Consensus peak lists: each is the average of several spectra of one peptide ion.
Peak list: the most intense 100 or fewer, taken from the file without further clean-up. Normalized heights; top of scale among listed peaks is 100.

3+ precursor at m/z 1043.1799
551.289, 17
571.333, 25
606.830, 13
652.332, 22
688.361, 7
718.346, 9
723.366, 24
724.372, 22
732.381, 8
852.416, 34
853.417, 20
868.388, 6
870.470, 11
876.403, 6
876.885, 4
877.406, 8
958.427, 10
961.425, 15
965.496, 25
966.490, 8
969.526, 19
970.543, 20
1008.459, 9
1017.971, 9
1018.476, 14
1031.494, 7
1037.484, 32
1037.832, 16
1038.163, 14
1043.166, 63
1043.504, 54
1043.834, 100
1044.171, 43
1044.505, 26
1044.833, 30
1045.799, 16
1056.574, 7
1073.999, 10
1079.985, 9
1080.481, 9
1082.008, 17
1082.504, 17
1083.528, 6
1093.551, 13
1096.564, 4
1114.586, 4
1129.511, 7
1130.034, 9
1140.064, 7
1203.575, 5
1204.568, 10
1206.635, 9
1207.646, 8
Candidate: KLESLPAMVSGVYSDDNN[Deamidated]LQLEATTQFR 0.50; or KLESLPAMVSGVYSDDN[Deamidated]NLQLEATTQFR 0.45
The peaks do not settle the modification site.
Assigned peaks, taking the likeliest candidate:
ion	m/z
y4	551.289
b5	571.333
b12^2	606.830
y5	652.332
b13^2	688.361
y12^2	718.346
y6	723.366
y6 M+1	724.372
y7	852.416
y7 M+1	853.417
y15-NH3^2	868.388
b8	870.470
y15^2	876.885
y16^2	958.427
b18^2	961.425
y8	965.496
y8 M+1	966.490
b9	969.526
b9 M+1	970.543
b19^2	1017.971
b19^2 M+1	1018.476
parent-NH3^3	1037.484
parent-NH3^3 M+1	1037.832
parent-NH3^3 M+2	1038.163
parent^3	1043.166
parent^3 M+1	1043.504
parent^3 M+2	1043.834
parent^3 M+3	1044.171
b10	1056.574
y19^2	1079.985
y19^2 M+1	1080.481
b20^2	1082.008
b20^2 M+1	1082.504
y9	1093.551
b11-NH3	1096.564
y20^2	1129.511
b21-NH3^2	1130.034
y10	1206.635
y10 M+1	1207.646

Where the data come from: Taxonomy: Zea mays. How were the ions fragmented? By CID.